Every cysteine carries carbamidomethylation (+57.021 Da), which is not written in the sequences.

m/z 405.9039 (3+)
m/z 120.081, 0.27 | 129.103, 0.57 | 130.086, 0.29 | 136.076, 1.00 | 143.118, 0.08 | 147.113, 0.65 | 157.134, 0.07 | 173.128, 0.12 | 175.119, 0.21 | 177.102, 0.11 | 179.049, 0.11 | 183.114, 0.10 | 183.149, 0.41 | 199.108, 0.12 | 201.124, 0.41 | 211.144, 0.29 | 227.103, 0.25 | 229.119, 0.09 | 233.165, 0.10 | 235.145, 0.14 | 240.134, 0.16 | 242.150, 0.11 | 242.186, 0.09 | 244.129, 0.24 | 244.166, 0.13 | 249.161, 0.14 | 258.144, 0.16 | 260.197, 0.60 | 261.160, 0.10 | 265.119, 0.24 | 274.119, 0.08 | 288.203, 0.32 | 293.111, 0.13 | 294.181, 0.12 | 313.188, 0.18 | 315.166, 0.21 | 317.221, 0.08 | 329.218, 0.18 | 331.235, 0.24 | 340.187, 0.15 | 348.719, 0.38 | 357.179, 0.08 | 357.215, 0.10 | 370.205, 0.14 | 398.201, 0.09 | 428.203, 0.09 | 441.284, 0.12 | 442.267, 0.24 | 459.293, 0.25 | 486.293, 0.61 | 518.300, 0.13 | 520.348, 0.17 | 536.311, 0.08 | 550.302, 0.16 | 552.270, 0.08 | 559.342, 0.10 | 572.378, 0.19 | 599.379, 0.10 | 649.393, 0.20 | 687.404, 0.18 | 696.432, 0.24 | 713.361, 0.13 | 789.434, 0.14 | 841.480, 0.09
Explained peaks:
* 147.11 = y1 +K
* 260.20 = y2 +L
* 331.24 = y3 +A
* 459.29 = y4 +Q
* 572.38 = y5 +I
* 687.40 = y6 +D
* 201.12 = b2 +IS
* 258.14 = b3 +G
* 357.22 = b4 +V
* 129.10 = y1-H2O
* 130.09 = y1-NH3
* 242.19 = y2-H2O
* 441.28 = y4-H2O
* 442.27 = y4-NH3
* 841.48 = y8-H2O
* 183.11 = b2-H2O
* 240.13 = b3-H2O
* 173.13 = a2
* 329.22 = a4
* 244.13 = internal SGV
* 313.19 = internal IQA
* 315.17 = internal SGVA
* 357.18 = internal DIQ
Peptide call: ISGVATDIQALK
Posterior probability: 99%
Mods: none
Elemental formula: C53H94N14O18
Theoretical neutral mass: 1214.6871 Da
Precursor error: +2.3 ppm
Bond coverage: 9 of 11

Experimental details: The sample was prepared from Homo sapiens. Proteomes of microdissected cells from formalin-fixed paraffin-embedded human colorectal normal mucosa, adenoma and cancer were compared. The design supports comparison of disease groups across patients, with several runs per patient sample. Enzymatic digestion was performed using trypsin. Note that fragmentation was by HCD.